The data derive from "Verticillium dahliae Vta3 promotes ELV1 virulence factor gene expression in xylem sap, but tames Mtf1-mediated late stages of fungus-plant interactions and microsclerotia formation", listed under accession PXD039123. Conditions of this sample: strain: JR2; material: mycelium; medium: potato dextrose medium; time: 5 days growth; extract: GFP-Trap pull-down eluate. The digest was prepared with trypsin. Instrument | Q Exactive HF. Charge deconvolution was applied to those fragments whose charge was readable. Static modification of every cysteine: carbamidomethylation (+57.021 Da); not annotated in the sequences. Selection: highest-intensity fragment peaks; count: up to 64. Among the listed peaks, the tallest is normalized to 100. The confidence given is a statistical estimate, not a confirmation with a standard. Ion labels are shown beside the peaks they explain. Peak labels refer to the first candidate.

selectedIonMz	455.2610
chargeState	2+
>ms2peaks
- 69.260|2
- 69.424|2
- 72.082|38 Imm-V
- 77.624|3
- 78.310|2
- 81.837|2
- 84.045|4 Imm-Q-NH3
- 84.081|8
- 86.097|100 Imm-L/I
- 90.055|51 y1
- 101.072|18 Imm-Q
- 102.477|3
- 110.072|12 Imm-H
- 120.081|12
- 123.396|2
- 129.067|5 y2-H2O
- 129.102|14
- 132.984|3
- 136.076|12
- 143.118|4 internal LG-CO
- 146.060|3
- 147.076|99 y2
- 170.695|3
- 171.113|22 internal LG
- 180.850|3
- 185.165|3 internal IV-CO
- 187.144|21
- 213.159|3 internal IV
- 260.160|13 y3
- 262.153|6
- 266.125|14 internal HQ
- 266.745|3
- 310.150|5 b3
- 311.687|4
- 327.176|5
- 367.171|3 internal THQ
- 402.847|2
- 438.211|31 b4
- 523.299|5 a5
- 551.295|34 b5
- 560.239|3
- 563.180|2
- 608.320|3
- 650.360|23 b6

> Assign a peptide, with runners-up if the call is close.
- ATHQIVLGA (99%)

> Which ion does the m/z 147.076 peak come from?
The ion y2 gives the peak at m/z 147.076; it corresponds to the last 2 residues (GA), charge 1+.